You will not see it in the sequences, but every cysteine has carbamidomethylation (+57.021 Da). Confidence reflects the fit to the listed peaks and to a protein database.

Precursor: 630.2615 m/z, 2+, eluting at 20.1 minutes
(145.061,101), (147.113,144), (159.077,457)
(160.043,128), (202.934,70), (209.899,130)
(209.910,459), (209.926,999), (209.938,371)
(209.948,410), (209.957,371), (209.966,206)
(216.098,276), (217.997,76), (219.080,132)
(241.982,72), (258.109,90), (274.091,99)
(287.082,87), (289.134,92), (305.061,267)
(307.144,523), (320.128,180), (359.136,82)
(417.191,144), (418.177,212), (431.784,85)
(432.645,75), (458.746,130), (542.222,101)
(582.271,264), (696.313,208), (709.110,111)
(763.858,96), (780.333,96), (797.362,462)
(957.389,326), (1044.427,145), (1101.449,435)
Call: SAGSCTNFQCK (confidence 99%)
Modified residues: only the fixed ones; Molecular formula: C49H78N16O19S2; Monoisotopic mass: 1258.5071 Da; Precursor mass error: +1.1 ppm; Matched intensity: 46%; Cleavages seen: 8 of 10; Protein: SPARC-like protein 1 (Sparcl1, P70663); Protein positions: 415-425; Taxon: Mus musculus; Peptide ends: one end was not made by the enzyme; Residues whose order the peaks leave open: S1-A2, F8-Q9
Fragment annotation:
| m/z | ion |
|---|---|
| 145.061 | internal GS |
| 147.113 | y1 |
| 159.077 | b2 |
| 216.098 | b3 |
| 289.134 | y2-H2O |
| 307.144 | y2 |
| 417.191 | y3-H2O |
| 418.177 | y3-NH3 |
| 542.222 | y9-H2O^2 |
| 582.271 | y4 |
| 696.313 | y5 |
| 780.333 | y6-NH3 |
| 797.362 | y6 |
| 957.389 | y7 |
| 1044.427 | y8 |
| 1101.449 | y9 |

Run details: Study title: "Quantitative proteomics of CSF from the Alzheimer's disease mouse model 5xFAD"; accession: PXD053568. The specimen is from Mus musculus. Sample details: material: cerebrospinal fluid. Digestion enzyme: trypsin. Acquired on Q Exactive HF with HCD.